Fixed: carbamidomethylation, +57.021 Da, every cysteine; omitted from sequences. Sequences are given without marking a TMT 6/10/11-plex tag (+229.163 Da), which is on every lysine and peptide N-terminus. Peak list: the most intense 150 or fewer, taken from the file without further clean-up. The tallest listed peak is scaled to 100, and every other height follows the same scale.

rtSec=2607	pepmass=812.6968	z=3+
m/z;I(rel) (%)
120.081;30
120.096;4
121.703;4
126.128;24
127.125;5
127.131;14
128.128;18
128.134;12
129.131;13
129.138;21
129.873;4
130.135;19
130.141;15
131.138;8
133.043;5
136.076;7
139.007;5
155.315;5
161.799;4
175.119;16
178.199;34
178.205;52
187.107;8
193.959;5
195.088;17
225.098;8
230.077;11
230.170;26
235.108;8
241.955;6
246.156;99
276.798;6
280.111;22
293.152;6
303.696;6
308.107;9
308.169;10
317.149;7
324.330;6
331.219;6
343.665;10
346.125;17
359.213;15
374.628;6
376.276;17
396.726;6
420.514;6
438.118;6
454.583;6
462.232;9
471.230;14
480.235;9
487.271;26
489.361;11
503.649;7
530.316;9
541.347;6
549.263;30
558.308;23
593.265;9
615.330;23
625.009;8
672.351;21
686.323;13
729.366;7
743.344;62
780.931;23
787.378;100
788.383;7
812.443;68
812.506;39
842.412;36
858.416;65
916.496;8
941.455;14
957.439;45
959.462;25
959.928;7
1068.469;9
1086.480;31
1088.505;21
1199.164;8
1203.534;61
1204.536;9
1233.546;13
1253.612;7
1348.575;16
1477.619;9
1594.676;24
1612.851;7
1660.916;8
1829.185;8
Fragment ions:
y1 +R: 175.119
y2 +A: 246.156
y4 +TD: 462.232
y5 +S: 549.263
y6 +H: 686.323
y6++: 343.665
y7 +G: 743.344
y8 +V: 842.412
y9 +D: 957.439
y10 +E: 1086.480
y11 +F: 1233.546
y12 +N(deam): 1348.575
y13 +E: 1477.619
b1 +E: 359.213
b2 +Q: 487.271
b3 +A: 558.308
b4 +G: 615.330
b5 +G: 672.351
b6 +D: 787.378
b7 +A: 858.416
b8 +T: 959.462
b9 +E: 1088.505
b10 +N(deam): 1203.534
b13 +FED: 1594.676
y10-H2O: 1068.469
b8-H2O: 941.455
a1: 331.219
a3: 530.316
internal GH: 195.088
internal HS: 225.098
internal GGD: 230.077
internal TEN(deam): 346.125
Imm-F: 120.081
cleaved tag: 230.170
tag reporter: 126.128
tag reporter: 127.125
tag reporter: 127.131
tag reporter: 128.128
tag reporter: 128.134
tag reporter: 129.131
tag reporter: 129.138
tag reporter: 130.135
tag reporter: 130.141
tag reporter: 131.138
b6 isotope: 788.383
b10 isotope: 1204.536
Rank 1: EQAGGDATEN(deam)FEDVGHSTDAR
Reliability: high, 99%
PTMs: deamidation on N10; Bond coverage: 19 of 20; Source protein: Cytochrome b5 (Cyb5a, P56395); Protein's organism: Mus musculus; Measured neutral mass: 2435.069 Da; Order not fixed by the main ion series: T18-D19

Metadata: Species of origin: Mus musculus. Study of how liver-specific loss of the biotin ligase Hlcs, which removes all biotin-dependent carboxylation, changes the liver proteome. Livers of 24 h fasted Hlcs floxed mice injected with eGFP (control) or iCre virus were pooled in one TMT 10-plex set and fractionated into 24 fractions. The sample: run type: fraction series; material: liver; genotype: Hlcs floxed; time: 24 h fasted; tmt mix: eGFP-injected control and iCre-injected Hlcs liver knockout; fraction: 11. The protein sample was treated with trypsin for digestion. The spectra come from Orbitrap Fusion Lumos, and fragmentation was by HCD.